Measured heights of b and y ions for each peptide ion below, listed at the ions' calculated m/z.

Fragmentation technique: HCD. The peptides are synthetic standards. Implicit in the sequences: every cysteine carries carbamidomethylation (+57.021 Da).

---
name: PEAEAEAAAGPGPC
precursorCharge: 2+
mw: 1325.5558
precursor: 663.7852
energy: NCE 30
peak_mz: [179.048, 227.103, 276.101, 298.140, 333.123, 427.182, 430.175, 487.197, 498.219, 558.234, 627.262, 629.271, 698.299, 769.336, 840.373, 897.395]
ab: [53, 17, 100, 17, 15, 21, 68, 58, 16, 15, 13, 11, 18, 15, 10, 14]
ion: ["y1", "b2", "y2", "b3", "y3", "b4", "y4", "y5", "b5", "y6", "b6", "y7", "b7", "b8", "b9", "b10"]

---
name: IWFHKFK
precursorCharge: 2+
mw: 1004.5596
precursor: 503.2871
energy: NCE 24
peak_mz: [147.113, 294.181, 300.171, 353.705, 422.276, 446.745, 447.239, 559.335, 584.298, 706.404, 712.393, 859.461, 892.483]
ab: [7, 8, 50, 5, 10, 46, 25, 21, 4, 100, 6, 8, 24]
ion: ["y1", "y2", "b2", "y5^2", "y3", "y6^2", "b3", "y4", "b4", "y5", "b5", "b6", "y6"]

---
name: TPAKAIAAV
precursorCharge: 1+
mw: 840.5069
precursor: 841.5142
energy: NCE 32
peak_mz: [199.108, 270.145, 398.240, 469.277, 572.377, 582.361, 653.398, 724.435]
ab: [20, 29, 47, 100, 13, 81, 63, 62]
ion: ["b2", "b3", "b4", "b5", "y6", "b6", "b7", "b8"]

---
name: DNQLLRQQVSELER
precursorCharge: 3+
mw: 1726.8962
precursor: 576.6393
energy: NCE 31
peak_mz: [175.119, 230.077, 304.162, 317.164, 358.136, 370.706, 417.246, 434.735, 471.220, 498.765, 546.288, 548.299, 572.807, 584.304, 629.349, 633.320, 685.891, 732.389, 740.405, 749.920, 860.447, 868.464, 988.506, 996.522]
ab: [11, 19, 2, 1, 21, 1, 11, 5, 9, 4, 10, 2, 52, 1, 100, 72, 83, 22, 6, 49, 4, 4, 7, 5]
ion: ["y1", "b2", "y2", "y5^2", "b3", "b6^2", "y3", "b7^2", "b4", "b8^2", "y4", "b9^2", "y9^2", "b5", "y10^2", "y5", "y11^2", "y6", "b6", "y12^2", "y7", "b7", "y8", "b8"]

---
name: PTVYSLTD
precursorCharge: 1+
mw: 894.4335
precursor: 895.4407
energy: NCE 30
peak_mz: [199.108, 235.092, 298.176, 461.239, 548.271, 598.272, 661.356, 762.403]
ab: [56, 14, 100, 40, 43, 9, 11, 13]
ion: ["b2", "y2", "b3", "b4", "b5", "y5", "b6", "b7"]

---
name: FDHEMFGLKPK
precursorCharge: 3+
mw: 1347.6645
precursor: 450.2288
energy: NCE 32
peak_mz: [147.113, 243.176, 244.166, 263.103, 265.106, 271.687, 330.626, 345.221, 372.261, 400.162, 485.345, 529.204, 542.366, 543.792, 601.305, 660.245, 689.434, 807.313, 820.475, 864.334, 949.518, 977.419]
ab: [21, 3, 100, 5, 4, 9, 2, 4, 28, 26, 8, 53, 52, 10, 8, 24, 15, 2, 4, 6, 5, 2]
ion: ["y1", "y4^2", "y2", "b2", "b4^2", "y5^2", "b5^2", "y6^2", "y3", "b3", "y4", "b4", "y5", "y9^2", "y10^2", "b5", "y6", "b6", "y7", "b7", "y8", "b8"]

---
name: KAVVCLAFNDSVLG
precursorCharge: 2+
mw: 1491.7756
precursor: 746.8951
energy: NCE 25
peak_mz: [189.123, 288.192, 299.208, 375.224, 398.276, 445.252, 502.273, 558.307, 559.787, 603.303, 604.294, 652.837, 671.391, 709.379, 742.428, 751.362, 822.399, 889.496, 1003.539, 1095.514, 1118.566, 1205.598, 1304.667]
ab: [100, 8, 11, 1, 28, 1, 8, 11, 32, 99, 3, 31, 25, 15, 33, 7, 3, 22, 10, 1, 10, 36, 72]
ion: ["y2", "y3", "b3", "y4", "b4", "b8^2", "b9^2", "b5", "b10^2", "b11^2", "y6", "b12^2", "b6", "b13^2", "b7", "y7", "y8", "b8", "b9", "y10", "b10", "b11", "b12"]

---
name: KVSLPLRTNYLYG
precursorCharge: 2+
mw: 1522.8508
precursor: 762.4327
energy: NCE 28
peak_mz: [228.171, 239.103, 315.203, 352.187, 428.287, 505.311, 586.843, 638.424, 643.385, 724.917, 794.525, 886.442, 895.572, 999.526, 1009.615, 1096.579, 1172.679, 1209.663, 1285.763, 1296.695, 1395.763]
ab: [21, 44, 7, 5, 27, 6, 50, 1, 100, 52, 3, 3, 1, 3, 5, 90, 13, 12, 22, 60, 13]
ion: ["b2", "y2", "b3", "y3", "b4", "b9^2", "b10^2", "b6", "b11^2", "b12^2", "b7", "y7", "b8", "y8", "b9", "y9", "b10", "y10", "b11", "y11", "y12"]

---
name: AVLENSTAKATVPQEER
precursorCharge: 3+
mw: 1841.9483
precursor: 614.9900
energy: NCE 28
peak_mz: [171.113, 175.119, 284.197, 304.162, 329.661, 413.239, 433.204, 493.269, 529.285, 543.793, 561.263, 564.804, 614.314, 658.315, 658.844, 715.865, 757.384, 780.387, 786.399, 836.929, 858.432, 886.463, 929.469, 985.531, 1057.564, 1086.579, 1128.601, 1185.647]
ab: [21, 2, 5, 3, 27, 1, 2, 1, 1, 2, 2, 1, 2, 55, 6, 23, 5, 37, 2, 100, 6, 3, 8, 1, 3, 4, 2, 2]
ion: ["b2", "y1", "b3", "y2", "y5^2", "b4", "y3", "b10^2", "y9^2", "b11^2", "y4", "y10^2", "b6", "y5", "y12^2", "y13^2", "y6", "y14^2", "b8", "y15^2", "y7", "y16^2", "y8", "b10", "y9", "b11", "y10", "b12"]

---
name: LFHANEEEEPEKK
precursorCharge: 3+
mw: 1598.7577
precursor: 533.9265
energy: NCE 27
peak_mz: [147.113, 251.155, 261.160, 275.208, 292.153, 315.676, 356.674, 380.198, 398.219, 404.250, 421.196, 444.719, 469.256, 485.717, 501.303, 509.240, 550.238, 566.262, 583.299, 598.765, 601.780, 630.346, 663.286, 670.310, 712.341, 743.844, 759.388, 841.384, 888.431, 970.427, 1099.469, 1131.516, 1202.554]
ab: [10, 26, 16, 36, 1, 5, 9, 10, 19, 3, 15, 8, 6, 12, 73, 3, 6, 7, 7, 2, 30, 15, 3, 100, 18, 17, 20, 14, 4, 15, 10, 2, 2]
ion: ["y1", "y4^2", "b2", "y2", "b5^2", "y5^2", "b6^2", "y6^2", "b3", "y3", "b7^2", "y7^2", "b4", "b8^2", "y4", "y8^2", "b9^2", "y9^2", "b5", "b10^2", "y10^2", "y5", "b11^2", "y11^2", "b6", "y12^2", "y6", "b7", "y7", "b8", "b9", "y9", "y10"]

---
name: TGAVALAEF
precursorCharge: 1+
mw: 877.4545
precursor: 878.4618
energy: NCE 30
peak_mz: [159.076, 230.114, 295.129, 329.182, 366.166, 400.219, 479.250, 513.303, 550.287, 584.340, 713.383]
ab: [10, 62, 11, 41, 11, 100, 5, 48, 4, 22, 8]
ion: ["b2", "b3", "y2", "b4", "y3", "b5", "y4", "b6", "y5", "b7", "b8"]